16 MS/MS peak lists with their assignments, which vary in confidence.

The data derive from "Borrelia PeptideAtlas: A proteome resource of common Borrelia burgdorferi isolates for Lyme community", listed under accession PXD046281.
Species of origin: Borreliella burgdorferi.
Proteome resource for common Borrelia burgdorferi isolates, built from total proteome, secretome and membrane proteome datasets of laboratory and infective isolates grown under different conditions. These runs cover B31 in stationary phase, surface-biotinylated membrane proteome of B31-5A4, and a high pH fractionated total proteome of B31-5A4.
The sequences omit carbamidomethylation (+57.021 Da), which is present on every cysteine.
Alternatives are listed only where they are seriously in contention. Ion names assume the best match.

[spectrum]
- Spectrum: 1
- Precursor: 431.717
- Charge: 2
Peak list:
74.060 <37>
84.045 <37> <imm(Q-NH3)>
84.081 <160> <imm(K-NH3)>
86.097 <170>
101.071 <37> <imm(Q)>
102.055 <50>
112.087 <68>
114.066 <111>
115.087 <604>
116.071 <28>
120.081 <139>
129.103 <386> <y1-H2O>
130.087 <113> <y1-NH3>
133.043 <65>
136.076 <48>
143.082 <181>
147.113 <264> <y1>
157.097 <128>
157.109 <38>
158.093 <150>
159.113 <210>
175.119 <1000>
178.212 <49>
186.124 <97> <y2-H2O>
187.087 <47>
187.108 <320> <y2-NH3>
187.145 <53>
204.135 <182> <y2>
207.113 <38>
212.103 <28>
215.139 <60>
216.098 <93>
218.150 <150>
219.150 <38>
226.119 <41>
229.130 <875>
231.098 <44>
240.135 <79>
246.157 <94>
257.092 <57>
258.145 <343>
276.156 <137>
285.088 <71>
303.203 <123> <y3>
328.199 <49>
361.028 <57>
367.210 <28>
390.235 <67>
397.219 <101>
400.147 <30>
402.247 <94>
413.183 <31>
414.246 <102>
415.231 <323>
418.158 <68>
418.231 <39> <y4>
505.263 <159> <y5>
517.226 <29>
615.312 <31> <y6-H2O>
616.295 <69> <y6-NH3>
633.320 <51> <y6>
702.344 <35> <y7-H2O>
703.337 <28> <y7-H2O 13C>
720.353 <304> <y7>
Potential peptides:
1. (+42.01)-VSQSDVGK selected as M+1 (good)
Calculated monoisotopic mass: 860.4240 Da; Bond coverage: 7 of 7

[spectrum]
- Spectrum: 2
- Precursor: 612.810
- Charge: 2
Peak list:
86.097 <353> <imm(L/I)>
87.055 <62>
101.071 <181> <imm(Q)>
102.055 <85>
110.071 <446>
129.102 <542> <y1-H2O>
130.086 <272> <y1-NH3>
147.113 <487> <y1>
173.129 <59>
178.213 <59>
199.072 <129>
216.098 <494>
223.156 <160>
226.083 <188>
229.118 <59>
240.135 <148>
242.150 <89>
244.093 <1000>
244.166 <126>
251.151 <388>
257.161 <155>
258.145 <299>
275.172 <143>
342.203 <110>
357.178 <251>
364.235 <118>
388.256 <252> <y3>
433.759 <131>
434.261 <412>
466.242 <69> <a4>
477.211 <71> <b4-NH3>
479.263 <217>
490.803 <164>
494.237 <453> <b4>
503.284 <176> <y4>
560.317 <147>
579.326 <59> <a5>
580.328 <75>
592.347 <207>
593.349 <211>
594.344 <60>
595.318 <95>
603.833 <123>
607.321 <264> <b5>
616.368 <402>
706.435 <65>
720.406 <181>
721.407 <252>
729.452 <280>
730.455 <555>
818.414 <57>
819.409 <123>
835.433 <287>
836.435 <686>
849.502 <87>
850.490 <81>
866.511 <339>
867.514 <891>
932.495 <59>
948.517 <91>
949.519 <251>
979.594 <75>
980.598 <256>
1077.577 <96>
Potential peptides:
1. T(+79.97)KIALN(+0.98)N(+0.98)QIK (tentative)
2. T(+79.97)KIALNN(+0.98)QIK selected as M+1 (speculative)
3. T(+79.97)KIALN(+0.98)N(+0.98)IQK (speculative)

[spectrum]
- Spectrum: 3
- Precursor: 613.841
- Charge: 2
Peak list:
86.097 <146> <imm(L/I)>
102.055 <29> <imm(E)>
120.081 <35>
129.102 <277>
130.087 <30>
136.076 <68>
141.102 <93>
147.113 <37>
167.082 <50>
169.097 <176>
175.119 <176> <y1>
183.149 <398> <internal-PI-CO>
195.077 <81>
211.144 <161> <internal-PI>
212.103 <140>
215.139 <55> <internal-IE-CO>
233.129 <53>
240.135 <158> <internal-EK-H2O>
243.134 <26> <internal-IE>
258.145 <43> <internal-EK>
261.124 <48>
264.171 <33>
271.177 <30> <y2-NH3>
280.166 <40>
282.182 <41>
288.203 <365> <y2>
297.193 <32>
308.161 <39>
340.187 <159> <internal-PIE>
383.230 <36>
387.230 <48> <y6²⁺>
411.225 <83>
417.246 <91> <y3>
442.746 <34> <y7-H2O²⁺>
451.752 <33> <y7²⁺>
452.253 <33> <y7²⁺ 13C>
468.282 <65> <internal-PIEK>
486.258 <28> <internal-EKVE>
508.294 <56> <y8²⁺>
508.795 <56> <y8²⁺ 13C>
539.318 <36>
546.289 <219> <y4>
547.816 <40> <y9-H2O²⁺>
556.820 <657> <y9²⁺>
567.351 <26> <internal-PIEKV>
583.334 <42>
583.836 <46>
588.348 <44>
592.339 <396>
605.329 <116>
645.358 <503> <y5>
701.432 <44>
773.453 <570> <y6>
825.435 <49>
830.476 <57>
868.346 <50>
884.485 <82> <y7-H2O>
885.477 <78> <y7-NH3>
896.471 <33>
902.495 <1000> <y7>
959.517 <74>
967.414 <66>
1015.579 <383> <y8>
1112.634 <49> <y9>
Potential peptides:
1. (+42.01)-APIEKVEEIR selected as M+1 (good)
Calculated monoisotopic mass: 1224.6714 Da; Bond coverage: 9 of 9

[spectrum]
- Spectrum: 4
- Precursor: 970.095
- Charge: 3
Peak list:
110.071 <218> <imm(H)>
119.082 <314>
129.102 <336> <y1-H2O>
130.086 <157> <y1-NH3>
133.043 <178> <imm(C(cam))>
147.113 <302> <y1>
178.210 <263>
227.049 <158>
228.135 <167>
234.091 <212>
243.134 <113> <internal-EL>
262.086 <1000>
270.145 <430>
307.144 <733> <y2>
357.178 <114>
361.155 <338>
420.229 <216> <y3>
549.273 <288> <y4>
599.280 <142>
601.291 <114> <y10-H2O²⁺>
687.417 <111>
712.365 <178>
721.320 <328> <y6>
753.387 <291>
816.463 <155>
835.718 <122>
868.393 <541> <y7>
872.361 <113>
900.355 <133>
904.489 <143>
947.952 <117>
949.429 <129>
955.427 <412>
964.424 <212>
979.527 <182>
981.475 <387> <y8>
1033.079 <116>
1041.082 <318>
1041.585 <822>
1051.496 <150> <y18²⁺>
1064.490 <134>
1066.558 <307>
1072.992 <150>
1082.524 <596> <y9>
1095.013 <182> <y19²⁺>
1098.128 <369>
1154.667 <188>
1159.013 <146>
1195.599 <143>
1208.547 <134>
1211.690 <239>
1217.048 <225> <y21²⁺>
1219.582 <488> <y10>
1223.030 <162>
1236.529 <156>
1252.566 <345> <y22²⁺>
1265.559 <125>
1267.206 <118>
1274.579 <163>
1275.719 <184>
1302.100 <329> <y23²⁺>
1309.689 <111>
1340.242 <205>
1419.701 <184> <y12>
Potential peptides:
1. (+42.01)-TCVADESHAGCEKSLHTLFGDELCK selected as M+2 (firm)
Calculated monoisotopic mass: 2905.2681 Da; Bond coverage: 15 of 24

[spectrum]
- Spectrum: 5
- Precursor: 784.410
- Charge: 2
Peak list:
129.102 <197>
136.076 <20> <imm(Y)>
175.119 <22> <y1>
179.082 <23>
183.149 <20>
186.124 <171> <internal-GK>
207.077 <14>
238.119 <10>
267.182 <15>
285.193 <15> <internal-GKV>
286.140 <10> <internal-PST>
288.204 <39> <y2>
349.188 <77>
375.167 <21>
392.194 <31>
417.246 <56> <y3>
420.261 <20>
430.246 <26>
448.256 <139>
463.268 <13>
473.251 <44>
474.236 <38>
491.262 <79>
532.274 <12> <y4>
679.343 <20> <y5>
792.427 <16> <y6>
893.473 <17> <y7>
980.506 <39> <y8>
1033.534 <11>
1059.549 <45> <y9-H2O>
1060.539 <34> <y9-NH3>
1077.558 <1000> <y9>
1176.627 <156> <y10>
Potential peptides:
1. (+42.01)-YGKVPSTIFDELR selected as M+1 (firm)
Calculated monoisotopic mass: 1565.8090 Da; Bond coverage: 10 of 12

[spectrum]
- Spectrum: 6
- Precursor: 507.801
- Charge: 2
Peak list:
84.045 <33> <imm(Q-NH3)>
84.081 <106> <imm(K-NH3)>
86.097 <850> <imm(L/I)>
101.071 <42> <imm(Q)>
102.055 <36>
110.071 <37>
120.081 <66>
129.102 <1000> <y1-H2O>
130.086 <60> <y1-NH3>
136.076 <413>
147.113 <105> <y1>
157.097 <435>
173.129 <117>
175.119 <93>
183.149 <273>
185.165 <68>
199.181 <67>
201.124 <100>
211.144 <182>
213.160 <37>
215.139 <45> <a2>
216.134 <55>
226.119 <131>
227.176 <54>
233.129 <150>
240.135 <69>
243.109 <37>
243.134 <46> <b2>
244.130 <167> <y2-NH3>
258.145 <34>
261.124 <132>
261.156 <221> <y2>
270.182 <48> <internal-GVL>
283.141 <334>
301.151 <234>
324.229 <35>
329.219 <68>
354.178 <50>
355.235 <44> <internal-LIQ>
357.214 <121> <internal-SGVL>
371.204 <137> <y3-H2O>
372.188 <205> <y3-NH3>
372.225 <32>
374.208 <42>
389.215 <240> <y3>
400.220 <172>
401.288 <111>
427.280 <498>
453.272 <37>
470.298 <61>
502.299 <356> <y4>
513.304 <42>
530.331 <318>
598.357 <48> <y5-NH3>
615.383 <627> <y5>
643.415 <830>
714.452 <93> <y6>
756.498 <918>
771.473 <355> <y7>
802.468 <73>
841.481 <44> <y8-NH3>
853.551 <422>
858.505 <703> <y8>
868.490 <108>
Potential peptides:
1. (+42.01)-LSGVLIQNK selected as M+1 (good)
Calculated monoisotopic mass: 1012.5917 Da; Bond coverage: 8 of 8

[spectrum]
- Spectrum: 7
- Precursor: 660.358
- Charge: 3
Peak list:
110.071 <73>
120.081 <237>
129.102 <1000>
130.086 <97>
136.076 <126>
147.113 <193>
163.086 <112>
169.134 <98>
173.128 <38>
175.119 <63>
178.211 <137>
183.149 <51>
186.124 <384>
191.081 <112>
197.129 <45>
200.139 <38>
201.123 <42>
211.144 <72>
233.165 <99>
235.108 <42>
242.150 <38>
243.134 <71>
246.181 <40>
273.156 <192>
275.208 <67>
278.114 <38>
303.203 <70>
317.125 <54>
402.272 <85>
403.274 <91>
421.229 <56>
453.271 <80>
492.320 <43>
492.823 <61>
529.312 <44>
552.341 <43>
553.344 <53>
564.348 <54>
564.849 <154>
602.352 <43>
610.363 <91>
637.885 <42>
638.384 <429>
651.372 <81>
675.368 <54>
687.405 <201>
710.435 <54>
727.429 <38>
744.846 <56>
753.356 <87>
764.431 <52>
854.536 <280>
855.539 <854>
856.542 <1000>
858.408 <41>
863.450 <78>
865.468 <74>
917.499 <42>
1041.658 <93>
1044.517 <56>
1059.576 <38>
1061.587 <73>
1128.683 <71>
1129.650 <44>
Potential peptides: not identified

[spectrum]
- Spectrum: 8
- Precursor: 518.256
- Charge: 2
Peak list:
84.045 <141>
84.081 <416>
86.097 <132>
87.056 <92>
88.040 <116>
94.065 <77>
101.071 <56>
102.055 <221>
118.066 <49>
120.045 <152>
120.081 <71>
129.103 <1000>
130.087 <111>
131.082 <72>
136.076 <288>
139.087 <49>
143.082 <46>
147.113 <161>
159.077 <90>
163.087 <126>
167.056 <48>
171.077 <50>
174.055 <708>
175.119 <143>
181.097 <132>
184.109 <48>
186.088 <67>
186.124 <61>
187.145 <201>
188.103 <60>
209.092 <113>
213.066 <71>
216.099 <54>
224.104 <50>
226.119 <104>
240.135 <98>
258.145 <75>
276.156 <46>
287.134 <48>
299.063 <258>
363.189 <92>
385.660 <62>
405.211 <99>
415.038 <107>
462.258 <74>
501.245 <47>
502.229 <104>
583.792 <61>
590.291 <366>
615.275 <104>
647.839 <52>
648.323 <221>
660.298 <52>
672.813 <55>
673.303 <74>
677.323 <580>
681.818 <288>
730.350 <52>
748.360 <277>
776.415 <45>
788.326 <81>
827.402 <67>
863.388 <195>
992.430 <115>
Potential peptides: no reliable match

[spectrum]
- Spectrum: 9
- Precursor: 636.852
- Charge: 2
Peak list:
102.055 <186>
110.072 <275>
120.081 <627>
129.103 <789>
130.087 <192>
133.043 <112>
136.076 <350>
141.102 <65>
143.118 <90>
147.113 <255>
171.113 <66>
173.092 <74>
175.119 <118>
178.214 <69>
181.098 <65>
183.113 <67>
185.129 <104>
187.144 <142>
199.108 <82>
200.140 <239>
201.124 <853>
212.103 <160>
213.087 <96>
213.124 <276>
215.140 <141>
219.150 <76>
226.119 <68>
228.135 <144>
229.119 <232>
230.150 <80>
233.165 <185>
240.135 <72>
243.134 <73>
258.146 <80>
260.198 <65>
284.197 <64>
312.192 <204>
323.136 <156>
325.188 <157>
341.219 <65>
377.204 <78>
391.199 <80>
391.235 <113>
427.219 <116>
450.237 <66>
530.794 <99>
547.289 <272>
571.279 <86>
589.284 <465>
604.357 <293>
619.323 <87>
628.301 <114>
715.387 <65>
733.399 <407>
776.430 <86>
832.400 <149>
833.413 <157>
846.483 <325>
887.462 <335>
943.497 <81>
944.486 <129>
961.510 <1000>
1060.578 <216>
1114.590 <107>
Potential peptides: not identified

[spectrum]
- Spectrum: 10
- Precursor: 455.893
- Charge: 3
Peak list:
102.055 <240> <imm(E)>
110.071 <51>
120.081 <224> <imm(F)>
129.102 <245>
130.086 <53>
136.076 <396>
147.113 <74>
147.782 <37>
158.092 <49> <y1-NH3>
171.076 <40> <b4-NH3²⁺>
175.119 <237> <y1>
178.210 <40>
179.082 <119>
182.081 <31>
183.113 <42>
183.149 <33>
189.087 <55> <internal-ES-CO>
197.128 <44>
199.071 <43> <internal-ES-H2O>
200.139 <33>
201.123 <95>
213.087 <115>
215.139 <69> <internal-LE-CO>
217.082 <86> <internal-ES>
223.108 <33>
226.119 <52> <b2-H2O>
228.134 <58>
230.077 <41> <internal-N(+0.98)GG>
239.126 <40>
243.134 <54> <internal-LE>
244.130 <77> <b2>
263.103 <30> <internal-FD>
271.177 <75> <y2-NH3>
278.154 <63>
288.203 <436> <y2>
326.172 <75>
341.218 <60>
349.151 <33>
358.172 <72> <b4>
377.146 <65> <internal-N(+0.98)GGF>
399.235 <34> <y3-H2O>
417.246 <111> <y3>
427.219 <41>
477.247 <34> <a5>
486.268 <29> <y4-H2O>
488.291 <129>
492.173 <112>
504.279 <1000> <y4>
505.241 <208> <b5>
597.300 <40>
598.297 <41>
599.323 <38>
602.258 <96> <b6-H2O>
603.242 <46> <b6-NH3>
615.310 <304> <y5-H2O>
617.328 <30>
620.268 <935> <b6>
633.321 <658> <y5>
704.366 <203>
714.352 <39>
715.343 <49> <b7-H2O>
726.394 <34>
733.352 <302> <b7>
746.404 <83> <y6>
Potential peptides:
1. KN(+0.98)GGFDLESEIR (firm)
Calculated monoisotopic mass: 1364.6572 Da; Bond coverage: 9 of 11

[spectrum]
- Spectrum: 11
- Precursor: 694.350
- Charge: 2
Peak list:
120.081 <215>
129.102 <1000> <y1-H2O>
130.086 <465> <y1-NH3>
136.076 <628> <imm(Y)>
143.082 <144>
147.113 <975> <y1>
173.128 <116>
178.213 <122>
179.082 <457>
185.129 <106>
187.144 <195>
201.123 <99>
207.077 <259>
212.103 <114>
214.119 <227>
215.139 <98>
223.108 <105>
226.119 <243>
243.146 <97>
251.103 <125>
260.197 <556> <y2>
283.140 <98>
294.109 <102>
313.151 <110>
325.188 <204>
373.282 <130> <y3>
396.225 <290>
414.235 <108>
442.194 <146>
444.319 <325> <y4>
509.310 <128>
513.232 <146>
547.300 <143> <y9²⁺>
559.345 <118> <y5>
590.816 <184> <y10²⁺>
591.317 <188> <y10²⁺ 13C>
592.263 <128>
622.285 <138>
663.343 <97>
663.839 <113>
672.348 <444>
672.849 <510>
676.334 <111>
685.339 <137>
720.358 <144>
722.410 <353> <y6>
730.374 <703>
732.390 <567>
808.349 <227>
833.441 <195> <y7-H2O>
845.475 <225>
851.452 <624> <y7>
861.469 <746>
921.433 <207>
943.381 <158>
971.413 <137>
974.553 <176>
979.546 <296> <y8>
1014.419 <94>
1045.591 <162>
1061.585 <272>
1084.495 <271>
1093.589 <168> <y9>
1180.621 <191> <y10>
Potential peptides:
1. (+42.01)-YSNKEYDALIK selected as M+2 (good)
Calculated monoisotopic mass: 1384.6874 Da; Bond coverage: 10 of 10

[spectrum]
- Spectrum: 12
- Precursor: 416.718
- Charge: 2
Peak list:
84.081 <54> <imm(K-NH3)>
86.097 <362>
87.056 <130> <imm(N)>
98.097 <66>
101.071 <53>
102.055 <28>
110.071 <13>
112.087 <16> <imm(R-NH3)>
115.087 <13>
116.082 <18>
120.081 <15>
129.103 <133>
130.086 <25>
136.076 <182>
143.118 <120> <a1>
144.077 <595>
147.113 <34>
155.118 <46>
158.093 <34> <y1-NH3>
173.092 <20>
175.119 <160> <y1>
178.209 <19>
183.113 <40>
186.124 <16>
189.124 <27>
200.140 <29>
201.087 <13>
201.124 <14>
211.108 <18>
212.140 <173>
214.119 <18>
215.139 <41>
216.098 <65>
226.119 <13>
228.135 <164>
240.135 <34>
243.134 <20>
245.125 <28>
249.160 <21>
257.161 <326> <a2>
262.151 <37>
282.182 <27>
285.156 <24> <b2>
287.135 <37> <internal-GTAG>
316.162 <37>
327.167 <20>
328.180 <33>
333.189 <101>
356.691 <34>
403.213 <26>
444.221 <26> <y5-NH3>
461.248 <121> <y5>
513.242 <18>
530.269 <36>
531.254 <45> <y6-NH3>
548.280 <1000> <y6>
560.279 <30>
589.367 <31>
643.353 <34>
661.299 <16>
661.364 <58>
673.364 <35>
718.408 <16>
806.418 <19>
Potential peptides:
1. (+42.01)-KNSGTAGR (fair)
2. (+42.01)-KNSGATGR (speculative)

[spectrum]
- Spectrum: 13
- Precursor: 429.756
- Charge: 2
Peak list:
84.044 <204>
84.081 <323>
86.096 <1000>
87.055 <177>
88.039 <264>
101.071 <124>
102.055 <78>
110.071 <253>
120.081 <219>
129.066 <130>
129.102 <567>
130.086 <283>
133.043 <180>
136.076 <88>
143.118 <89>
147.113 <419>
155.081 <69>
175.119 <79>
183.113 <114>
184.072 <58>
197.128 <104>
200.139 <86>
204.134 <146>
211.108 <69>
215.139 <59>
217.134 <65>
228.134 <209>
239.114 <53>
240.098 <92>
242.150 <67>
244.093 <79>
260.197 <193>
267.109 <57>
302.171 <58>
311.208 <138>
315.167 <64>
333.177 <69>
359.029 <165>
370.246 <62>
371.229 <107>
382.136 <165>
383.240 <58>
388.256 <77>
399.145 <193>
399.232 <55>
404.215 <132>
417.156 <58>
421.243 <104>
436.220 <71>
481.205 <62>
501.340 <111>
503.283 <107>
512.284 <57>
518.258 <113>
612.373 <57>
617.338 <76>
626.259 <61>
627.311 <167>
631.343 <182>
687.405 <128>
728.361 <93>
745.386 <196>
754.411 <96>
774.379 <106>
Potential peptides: unassigned

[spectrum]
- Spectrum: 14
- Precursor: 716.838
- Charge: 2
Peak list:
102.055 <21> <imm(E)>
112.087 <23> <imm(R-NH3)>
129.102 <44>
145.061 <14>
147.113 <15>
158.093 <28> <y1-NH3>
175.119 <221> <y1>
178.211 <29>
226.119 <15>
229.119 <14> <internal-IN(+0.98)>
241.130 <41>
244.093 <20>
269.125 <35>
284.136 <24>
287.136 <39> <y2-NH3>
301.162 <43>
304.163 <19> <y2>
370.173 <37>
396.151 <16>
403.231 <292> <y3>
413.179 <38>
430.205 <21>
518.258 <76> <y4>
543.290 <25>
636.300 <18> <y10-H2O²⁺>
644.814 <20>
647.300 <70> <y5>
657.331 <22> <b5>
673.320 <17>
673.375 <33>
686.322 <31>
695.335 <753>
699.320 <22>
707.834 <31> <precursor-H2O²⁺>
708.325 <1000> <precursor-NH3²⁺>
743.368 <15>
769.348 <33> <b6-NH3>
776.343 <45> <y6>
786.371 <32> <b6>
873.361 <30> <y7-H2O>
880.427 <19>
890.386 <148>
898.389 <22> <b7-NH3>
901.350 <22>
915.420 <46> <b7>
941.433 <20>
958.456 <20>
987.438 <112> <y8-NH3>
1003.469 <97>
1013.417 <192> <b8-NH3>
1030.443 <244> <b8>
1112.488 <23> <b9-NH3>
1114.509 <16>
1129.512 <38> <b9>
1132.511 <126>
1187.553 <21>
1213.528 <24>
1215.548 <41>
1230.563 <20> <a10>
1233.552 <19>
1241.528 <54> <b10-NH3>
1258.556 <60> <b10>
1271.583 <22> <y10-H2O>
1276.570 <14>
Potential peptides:
1. (+42.01)-TREIN(+0.98)EEDVER (good)
Calculated monoisotopic mass: 1431.6478 Da; Bond coverage: 6 of 10

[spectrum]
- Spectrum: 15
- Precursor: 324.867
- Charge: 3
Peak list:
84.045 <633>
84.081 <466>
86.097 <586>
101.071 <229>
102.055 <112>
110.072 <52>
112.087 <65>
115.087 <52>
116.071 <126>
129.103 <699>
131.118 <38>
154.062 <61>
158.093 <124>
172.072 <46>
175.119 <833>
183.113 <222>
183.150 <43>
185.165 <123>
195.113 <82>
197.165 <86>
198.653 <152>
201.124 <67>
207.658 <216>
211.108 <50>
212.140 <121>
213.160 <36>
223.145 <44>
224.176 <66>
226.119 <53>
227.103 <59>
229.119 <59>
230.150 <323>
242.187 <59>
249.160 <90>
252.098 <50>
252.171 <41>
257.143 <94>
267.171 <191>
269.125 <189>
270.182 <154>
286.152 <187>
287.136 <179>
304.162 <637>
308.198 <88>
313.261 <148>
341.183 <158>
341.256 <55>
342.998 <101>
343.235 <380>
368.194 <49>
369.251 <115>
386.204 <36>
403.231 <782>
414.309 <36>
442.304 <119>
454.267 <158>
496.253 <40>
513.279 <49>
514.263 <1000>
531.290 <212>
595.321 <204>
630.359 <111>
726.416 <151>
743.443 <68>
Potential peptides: none found

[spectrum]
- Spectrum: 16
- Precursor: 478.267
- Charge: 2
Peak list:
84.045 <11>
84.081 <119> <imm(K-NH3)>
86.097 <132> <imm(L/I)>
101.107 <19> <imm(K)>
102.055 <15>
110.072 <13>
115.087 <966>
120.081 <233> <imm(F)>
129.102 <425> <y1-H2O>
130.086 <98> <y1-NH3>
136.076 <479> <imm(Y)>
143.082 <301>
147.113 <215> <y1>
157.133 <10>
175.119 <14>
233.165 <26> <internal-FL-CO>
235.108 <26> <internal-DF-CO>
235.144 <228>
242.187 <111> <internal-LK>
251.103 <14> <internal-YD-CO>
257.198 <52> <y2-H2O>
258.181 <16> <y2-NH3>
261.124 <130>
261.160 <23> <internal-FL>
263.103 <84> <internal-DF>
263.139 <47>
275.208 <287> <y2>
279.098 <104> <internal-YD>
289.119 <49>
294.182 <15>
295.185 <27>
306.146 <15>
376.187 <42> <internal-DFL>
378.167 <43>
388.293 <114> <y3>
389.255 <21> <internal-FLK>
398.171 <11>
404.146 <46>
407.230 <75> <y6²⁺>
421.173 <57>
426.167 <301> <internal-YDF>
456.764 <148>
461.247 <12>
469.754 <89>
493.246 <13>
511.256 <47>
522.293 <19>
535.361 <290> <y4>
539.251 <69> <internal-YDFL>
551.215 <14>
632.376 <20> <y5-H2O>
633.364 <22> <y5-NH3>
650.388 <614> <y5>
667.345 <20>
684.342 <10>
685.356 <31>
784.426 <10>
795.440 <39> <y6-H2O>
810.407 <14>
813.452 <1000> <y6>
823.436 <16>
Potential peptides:
1. (+42.01)-VYDFLKK selected as M+1 (good)
Calculated monoisotopic mass: 953.5222 Da; Bond coverage: 6 of 6